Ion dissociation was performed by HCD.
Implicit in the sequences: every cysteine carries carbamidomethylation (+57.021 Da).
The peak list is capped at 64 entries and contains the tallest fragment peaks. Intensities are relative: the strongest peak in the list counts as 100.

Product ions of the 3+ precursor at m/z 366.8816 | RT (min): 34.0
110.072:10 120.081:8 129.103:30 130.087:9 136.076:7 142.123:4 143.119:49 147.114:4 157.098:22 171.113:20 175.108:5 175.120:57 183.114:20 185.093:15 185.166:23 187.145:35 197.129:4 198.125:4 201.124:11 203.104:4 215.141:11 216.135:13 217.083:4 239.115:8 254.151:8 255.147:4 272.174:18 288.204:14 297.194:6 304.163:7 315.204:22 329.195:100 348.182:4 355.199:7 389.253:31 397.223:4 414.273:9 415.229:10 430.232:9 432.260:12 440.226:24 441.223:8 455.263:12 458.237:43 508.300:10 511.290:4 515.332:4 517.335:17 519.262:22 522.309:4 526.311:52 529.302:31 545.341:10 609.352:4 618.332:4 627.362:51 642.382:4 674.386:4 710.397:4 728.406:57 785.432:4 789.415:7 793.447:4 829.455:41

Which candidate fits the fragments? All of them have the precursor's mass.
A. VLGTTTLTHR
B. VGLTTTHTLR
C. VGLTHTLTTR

It is B, VGLTTTHTLR. Matching b and y ions: 6 for A, 10 for B and 5 for C.

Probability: 99%
Ions assigned:
ion	m/z
immonium H	110.072
a2	129.103
b2	157.098
y1	175.120
y4-17^2	255.147
y2	288.204
y3	389.253
y7^2	415.229
y4-18	508.300
y4	526.311
y5-18	609.352
y5	627.362
b7	710.397
y6	728.406
y7	829.455